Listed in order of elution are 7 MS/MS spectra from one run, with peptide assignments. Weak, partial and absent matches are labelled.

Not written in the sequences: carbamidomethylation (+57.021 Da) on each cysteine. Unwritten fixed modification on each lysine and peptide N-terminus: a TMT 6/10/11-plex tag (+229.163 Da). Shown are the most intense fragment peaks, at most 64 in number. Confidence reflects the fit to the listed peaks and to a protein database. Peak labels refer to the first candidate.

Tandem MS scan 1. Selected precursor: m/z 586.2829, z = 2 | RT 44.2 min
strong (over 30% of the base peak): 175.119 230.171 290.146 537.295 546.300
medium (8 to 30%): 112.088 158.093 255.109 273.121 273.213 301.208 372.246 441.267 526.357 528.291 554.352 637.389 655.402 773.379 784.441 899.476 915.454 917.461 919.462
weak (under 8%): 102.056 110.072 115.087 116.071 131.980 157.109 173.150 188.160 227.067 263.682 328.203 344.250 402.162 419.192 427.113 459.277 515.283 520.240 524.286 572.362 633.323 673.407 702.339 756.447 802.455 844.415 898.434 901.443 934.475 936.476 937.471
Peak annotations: 175.119: y1; 290.146: y2; 419.192: y3; 520.240: y4; 633.323: y5; 301.208: b1; 372.246: b2; 157.109: y1-18; 158.093: y1-17; 273.121: y2-17; 402.162: y3-17; 702.339: y6-98; 773.379: y7-98; 441.267: b3-98; 554.352: b4-98; 655.402: b5-98; 784.441: b6-98; 899.476: b7-98; 273.213: a1; 344.250: a2; 537.295: precursor-98^2+; 102.056: imm. E; 112.088: imm. R-17; 230.171: cleaved tag
Candidate peptides:
1. AAS[+79.9663]LTEDR (confidence 98%)
Precursor error: +2.4 ppm
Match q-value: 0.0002
Species: Mus musculus
Precursor neutral mass: 1170.551 Da

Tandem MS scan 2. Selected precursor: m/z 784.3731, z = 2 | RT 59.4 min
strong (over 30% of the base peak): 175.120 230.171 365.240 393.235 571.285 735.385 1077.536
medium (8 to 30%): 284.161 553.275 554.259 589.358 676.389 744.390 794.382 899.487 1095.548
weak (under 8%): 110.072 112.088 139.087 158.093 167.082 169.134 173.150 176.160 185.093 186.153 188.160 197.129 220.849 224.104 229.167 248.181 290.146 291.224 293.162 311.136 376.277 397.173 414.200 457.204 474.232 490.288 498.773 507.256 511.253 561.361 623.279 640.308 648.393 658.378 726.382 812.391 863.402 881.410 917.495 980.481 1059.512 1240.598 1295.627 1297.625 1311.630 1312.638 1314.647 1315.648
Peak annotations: 175.120: y1; 290.146: y2; 474.232: y4; 571.285: y5; 393.235: b1; 490.288: b2; 589.358: b3; 676.389: b4; 158.093: y1-17; 457.204: y4-17; 553.275: y5-18; 554.259: y5-17; 640.308: y6-98; 794.382: y8-98; 881.410: y9-98; 980.481: y10-98; 1077.536: y11-98; 658.378: b4-18; 899.487: b7-98; 365.240: a1; 561.361: a3; 648.393: a4; 735.385: precursor-98^2+; 167.082: internal SP-18; 169.134: internal PV-28; 185.093: internal SP; 197.129: internal PV; 284.161: internal PVS; 397.173: internal PPSD; 112.088: imm. R-17; 230.171: cleaved tag
Candidate peptides:
1. YPVSPGS[+79.9663]PPSDR (confidence 99%)
Precursor error: +2.2 ppm
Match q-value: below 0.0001
Species: Mus musculus
Precursor neutral mass: 1566.732 Da

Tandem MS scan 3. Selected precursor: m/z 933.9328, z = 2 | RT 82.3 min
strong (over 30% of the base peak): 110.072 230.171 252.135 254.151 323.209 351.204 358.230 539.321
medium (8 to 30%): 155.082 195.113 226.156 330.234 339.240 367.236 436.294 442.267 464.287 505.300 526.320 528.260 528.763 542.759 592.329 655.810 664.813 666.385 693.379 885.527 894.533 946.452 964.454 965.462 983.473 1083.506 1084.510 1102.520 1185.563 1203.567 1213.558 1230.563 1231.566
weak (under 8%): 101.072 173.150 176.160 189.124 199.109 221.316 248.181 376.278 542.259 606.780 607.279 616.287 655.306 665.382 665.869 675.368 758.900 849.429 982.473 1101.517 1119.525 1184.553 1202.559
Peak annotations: 189.124: y2; 442.267: y5; 539.321: y6; 358.230: b1; 505.300: b2; 592.329: b3; 693.379: b4; 675.368: b4-18; 849.429: b6-98; 964.454: b7-98; 1101.517: b8-98; 1230.563: b9-98; 330.234: a1; 665.382: a4; 252.135: internal PPG; 254.151: internal PGV; 351.204: internal PPGV; 367.236: internal PGVL; 464.287: internal PPGVL; 101.072: imm. Q; 110.072: imm. H; 230.171: cleaved tag; 965.462: b7-98 iso1; 1231.566: b9-98 iso1
Candidate peptides:
1. QFSTSS[+79.9663]DHEPPGVLG (confidence 60%)
2. QFSTS[+79.9663]SDHEPPGVLG (confidence 40%)
These differ only in where the modification sits.
Species: Mus musculus
Precursor neutral mass: 1865.851 Da

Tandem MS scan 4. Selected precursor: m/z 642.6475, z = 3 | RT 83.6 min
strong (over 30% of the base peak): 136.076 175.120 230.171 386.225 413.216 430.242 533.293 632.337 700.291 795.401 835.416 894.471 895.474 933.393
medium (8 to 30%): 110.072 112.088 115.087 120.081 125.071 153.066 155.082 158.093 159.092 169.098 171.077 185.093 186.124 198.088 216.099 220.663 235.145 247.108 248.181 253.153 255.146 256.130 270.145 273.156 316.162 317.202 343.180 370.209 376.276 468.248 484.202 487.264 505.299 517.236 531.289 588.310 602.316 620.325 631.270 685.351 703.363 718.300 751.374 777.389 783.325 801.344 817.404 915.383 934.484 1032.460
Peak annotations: 175.120: y1; 430.242: y4; 531.289: y5; 632.337: y6; 795.401: y7; 894.471: y8; 317.202: b1; 484.202: b2; 631.270: b3; 718.300: b4; 933.393: b6; 1032.460: b7; 158.093: y1-17; 316.162: y3-17; 413.216: y4-17; 777.389: y7-18; 386.225: b2-98; 533.293: b3-98; 620.325: b4-98; 700.291: b4-18; 801.344: b5-18; 835.416: b6-98; 915.383: b6-18; 934.484: b7-98; 155.082: internal PG; 198.088: internal TN-18; 216.099: internal TN; 256.130: internal TPG; 112.088: imm. R-17; 120.081: imm. F; 136.076: imm. Y; 230.171: cleaved tag
Candidate peptides:
1. SS[+79.9663]FSTNVVYTTPGTR (confidence 98%)
Precursor error: +3.7 ppm
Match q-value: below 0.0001
Species: Mus musculus
Precursor neutral mass: 1924.921 Da

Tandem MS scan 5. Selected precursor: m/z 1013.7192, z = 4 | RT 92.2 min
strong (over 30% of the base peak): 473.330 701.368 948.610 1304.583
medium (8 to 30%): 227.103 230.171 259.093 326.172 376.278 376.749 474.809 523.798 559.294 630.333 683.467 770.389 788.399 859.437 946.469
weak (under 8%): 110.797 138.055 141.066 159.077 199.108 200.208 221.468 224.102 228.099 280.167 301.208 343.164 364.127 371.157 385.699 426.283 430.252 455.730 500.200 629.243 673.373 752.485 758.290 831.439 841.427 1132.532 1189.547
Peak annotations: 376.278: y1; 473.330: y2; 683.467: y4; 523.798: y7^2+; 301.208: b1; 430.252: b2; 559.294: b3; 630.333: b4; 701.368: b5; 788.399: b6; 859.437: b7; 946.469: b8; 1132.532: b10; 1189.547: b11; 1304.583: b12; 752.485: y5-98; 376.749: y5-98^2+; 426.283: y6-98^2+; 948.610: y7-98; 474.809: y7-98^2+; 770.389: b6-18; 841.427: b7-18; 673.373: a5; 831.439: a7; 141.066: internal AS-18; 159.077: internal AS; 199.108: internal EP-28; 227.103: internal EP; 259.093: internal EE; 326.172: internal PEV; 364.127: internal PVS[+79.9663]; 371.157: internal PSGE; 500.200: internal PSGEE; 629.243: internal PSGEEE; 230.171: cleaved tag
Candidate peptides:
1. AEEAASASADGDPSGEEEEPEVTSSDTGAPVS[+79.9663]PLPK (confidence 90%)
Precursor error: +2.9 ppm
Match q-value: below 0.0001
Species: Mus musculus
Precursor neutral mass: 4050.848 Da

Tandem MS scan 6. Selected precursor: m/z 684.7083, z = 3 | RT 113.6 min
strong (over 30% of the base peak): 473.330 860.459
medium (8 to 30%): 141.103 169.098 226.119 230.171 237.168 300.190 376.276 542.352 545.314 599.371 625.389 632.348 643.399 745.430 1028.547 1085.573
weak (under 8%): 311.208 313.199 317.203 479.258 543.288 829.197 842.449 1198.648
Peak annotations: 376.276: y1; 473.330: y2; 237.168: y2^2+; 317.203: b1; 545.314: b3; 632.348: b4; 745.430: b5; 860.459: b6; 1028.547: b8; 1085.573: b9; 1198.648: b10; 542.352: y3-98; 643.399: y4-98; 842.449: b6-18; 141.103: internal PA-28; 169.098: internal PA; 226.119: internal PAG; 230.171: cleaved tag
Candidate peptides:
1. SLDSLDPAGLLTS[+79.9663]PK (confidence 98%)
Precursor error: +3.6 ppm
Species: Mus musculus
Precursor neutral mass: 2051.103 Da

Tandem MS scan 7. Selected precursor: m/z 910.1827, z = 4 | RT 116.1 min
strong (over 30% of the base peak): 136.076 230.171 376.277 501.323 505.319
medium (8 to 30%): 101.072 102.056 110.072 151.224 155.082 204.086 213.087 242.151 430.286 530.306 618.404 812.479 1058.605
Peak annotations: 376.277: y1; 505.319: y2; 618.404: y3; 1058.605: y8; 430.286: b2; 501.323: b3; 812.479: b6-98; 155.082: internal GP; 242.151: internal QL; 101.072: imm. Q; 102.056: imm. E; 110.072: imm. H; 230.171: cleaved tag
Candidate peptides:
1. SLAES[+79.9663]IDEALNCHPSGPM[+15.9949]SEEPGSAQLEK (confidence 70%)
2. SLAESIDEALNCHPS[+79.9663]GPM[+15.9949]SEEPGSAQLEK (confidence 10%)
3. SLAESIDEALNCHPSGPM[+15.9949]S[+79.9663]EEPGSAQLEK (confidence 10%)
These differ only in where the modification sits.
Species: Mus musculus
Precursor neutral mass: 3636.702 Da

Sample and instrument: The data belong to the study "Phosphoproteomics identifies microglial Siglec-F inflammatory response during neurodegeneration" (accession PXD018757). Origin (species): Mus musculus. Phosphoproteomics of mouse models of neurodegeneration (CK-p25, 5XFAD, Tau P301S) in hippocampus and cortex, compared with wild-type or control mice. TMT-multiplexed peptides were enriched for phosphotyrosine, MAPK/CDK substrate motifs or global phosphopeptides. Urea lysis, trypsin digestion, TMT 6/10-plex labelling, pTyr IP plus IMAC, pSer/pThr motif IP, high-pH fractionation, Fe-NTA; nanoLC-MS/MS on Q Exactive Plus/HF-X Orbitrap, HCD. Recorded for this sample: method: TMT labelled, phosphopeptide enrichment, LC-MS/MS. Digestion protease: trypsin. Frag. method: HCD.